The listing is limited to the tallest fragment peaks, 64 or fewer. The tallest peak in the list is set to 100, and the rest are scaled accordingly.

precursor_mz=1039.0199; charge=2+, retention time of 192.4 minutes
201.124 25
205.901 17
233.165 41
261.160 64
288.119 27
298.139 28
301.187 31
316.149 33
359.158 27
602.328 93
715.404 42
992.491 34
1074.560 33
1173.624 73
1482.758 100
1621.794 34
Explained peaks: 201.124 -> b2, 261.160 -> y2, 288.119 -> internal TDA, 298.139 -> b3-18, 316.149 -> b3, 359.158 -> internal TDAA, 602.328 -> y6, 715.404 -> y7, 1074.560 -> y10, 1173.624 -> y11
Candidates, best first:
  VTDAATMDVVEMVLGGQVNK - fairly high
Mods: none
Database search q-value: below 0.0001
Protein match: Acetylglutamate kinase (argB, Q9HTN2)
Protein's organism: Pseudomonas aeruginosa
Precursor neutral mass: 2076.025 Da
Stretches of unproven order: V1-T2, A4-V9, E11-V13, G15-V18, N19-K20

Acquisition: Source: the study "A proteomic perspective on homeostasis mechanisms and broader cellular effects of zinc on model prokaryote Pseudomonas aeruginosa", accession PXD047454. organism=Pseudomonas aeruginosa PAO1. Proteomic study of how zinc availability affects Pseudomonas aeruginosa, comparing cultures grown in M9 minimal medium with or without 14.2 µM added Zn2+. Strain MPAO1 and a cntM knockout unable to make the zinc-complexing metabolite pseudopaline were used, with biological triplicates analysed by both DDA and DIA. Conditions of this sample: material: cells; medium: M9 minimal medium; time: 16 h (mid-log phase). Peptides were produced with trypsin as the protease. The data come from Q Exactive.